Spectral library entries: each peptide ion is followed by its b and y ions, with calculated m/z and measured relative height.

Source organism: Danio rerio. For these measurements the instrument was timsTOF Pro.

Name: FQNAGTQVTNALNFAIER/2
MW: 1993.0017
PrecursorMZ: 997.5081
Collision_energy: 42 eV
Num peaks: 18
304.162 97 y2
390.177 14 b3
417.246 75 y3
461.214 35 b4
488.283 66 y4
619.283 56 b6
635.351 55 y5
747.342 100 b7
749.394 25 y6
846.410 18 b8
862.478 66 y7
933.515 14 y8
947.458 27 b9
1047.558 25 y9
1061.501 65 b10
1148.606 17 y10
1247.674 17 y11
1604.839 28 y15

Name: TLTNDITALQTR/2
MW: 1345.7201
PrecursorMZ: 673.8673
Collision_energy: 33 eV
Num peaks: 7
316.187 70 b3
517.309 100 y4
588.346 76 y5
689.394 22 y6
802.478 35 y7
1031.548 78 y9
1132.596 56 y10

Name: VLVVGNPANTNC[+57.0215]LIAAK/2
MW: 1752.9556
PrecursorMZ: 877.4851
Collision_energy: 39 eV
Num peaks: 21
213.160 49 b2
218.150 19 y2
289.187 56 y3
312.228 100 b3
402.271 96 y4
411.297 79 b4
468.318 53 b5
515.355 17 y5
582.361 40 b6
675.386 17 y6
679.414 24 b7
789.429 15 y7
864.494 29 b9
890.476 31 y8
1004.519 25 y9
1075.556 9 y10
1079.584 9 b11
1172.609 8 y11
1239.615 22 b12
1286.652 10 y12
1343.674 11 y13

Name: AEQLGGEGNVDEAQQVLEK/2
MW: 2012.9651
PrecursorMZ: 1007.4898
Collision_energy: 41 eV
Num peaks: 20
201.087 32 b2
276.155 37 y2
329.146 63 b3
389.239 56 y3
442.230 36 b4
488.308 31 y4
499.251 100 b5
556.273 23 b6
616.366 43 y5
685.315 69 b7
742.337 27 b8
744.425 96 y6
815.462 14 y7
856.380 48 b9
944.505 35 y8
955.448 47 b10
1059.532 27 y9
1070.475 11 b11
1158.600 14 y10
1272.643 12 y11

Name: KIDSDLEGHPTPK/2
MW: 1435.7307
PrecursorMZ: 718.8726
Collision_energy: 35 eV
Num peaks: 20
242.186 37 b2
244.166 35 y2
345.213 34 y3
357.213 48 b3
442.266 15 y4
444.245 24 b4
559.272 57 b5
579.325 27 y5
636.346 37 y6
672.356 18 b6
765.389 54 y7
801.399 58 b7
858.420 28 b8
878.473 22 y8
993.500 7 y9
995.479 100 b9
1080.532 8 y10
1193.580 44 b11
1195.559 43 y11
1308.643 30 y12

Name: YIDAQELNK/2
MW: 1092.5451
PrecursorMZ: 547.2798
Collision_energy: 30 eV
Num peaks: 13
261.156 9 y2
277.155 16 b2
374.240 22 y3
392.182 15 b3
463.219 9 b4
503.282 38 y4
591.277 7 b5
631.341 14 y5
702.378 42 y6
720.320 10 b6
817.405 100 y7
930.489 14 y8
947.447 2 b8

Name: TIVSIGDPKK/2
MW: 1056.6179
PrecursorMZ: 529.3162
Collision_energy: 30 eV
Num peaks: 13
215.139 32 b2
275.208 36 y2
314.207 6 b3
372.261 76 y3
401.239 24 b4
487.287 23 y4
514.324 29 b5
544.309 36 y5
657.393 31 y6
686.372 25 b7
744.425 100 y7
843.493 5 y8
956.578 6 y9

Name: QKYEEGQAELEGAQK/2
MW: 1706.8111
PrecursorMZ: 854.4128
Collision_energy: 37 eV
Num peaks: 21
257.161 57 b2
275.171 44 y2
346.208 76 y3
403.230 100 y4
420.224 47 b3
532.273 83 y5
549.267 10 b4
645.357 49 y6
678.309 58 b5
735.331 10 b6
774.399 36 y7
845.436 10 y8
863.389 23 b7
973.495 39 y9
1030.516 40 y10
1063.469 39 b9
1159.559 39 y11
1176.553 15 b10
1288.602 15 y12
1451.665 10 y13
1561.713 11 b14

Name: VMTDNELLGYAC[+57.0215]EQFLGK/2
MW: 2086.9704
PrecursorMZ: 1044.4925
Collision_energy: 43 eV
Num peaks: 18
317.218 51 y3
447.191 38 b4
464.287 68 y4
561.234 100 b5
592.345 17 y5
690.276 62 b6
721.388 53 y6
803.360 65 b7
881.419 78 y7
916.444 50 b8
952.456 75 y8
973.466 79 b9
1115.519 65 y9
1172.541 62 y10
1207.566 51 b11
1285.625 39 y11
1398.709 12 y12
1496.640 32 b13